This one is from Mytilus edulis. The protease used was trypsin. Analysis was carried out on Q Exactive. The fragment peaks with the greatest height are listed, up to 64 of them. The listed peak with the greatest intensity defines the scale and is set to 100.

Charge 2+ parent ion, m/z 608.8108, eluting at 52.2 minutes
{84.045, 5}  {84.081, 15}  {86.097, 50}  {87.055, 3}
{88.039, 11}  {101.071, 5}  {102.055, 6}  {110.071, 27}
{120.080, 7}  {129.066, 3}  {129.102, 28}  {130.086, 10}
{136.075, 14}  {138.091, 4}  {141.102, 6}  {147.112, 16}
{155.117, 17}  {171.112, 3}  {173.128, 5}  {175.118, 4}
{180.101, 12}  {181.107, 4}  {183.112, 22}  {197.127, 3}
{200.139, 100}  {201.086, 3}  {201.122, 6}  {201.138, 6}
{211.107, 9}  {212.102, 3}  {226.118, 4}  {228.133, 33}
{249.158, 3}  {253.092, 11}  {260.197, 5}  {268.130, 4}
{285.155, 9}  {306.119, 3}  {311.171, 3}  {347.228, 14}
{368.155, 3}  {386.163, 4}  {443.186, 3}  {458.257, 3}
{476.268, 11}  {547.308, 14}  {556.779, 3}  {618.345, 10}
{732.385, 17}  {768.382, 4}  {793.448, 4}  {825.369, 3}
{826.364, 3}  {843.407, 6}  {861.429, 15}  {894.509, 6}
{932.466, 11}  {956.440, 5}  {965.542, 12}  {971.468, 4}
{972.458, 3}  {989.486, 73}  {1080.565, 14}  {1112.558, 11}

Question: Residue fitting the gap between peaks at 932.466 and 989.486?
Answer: That is a gap of 57.020, so it matches glycine (G) (residue mass 57.021).

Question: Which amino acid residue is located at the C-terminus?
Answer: K = lysine.

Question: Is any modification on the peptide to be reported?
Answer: No modification to report.

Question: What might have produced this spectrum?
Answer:
- NLGAENAAESLK	99%

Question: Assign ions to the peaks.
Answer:
ion	m/z
a2	200.139
y10	989.486
Imm-L/I	86.097
b2	228.133
y1-H2O	129.102
int. SL-H2O	183.112
y7	732.385
y1	147.112
Imm-K-NH3	84.081
y8	861.429
y5	547.308
y3	347.228
y4	476.268
y9	932.466
y6	618.345
y1-NH3	130.086
b3	285.155
b2-NH3	211.107
Imm-E	102.055
int. SL	201.122
int. SL-CO	173.128
int. GA-CO	101.071
y2	260.197
Imm-E-H2O	84.045
b3-NH3	268.130
int. AENA	386.163
y10-H2O	971.468
int. AE	201.086
a1	87.055
int. GA	129.066
int. LG	171.112
y10-NH3	972.458
y4-H2O	458.257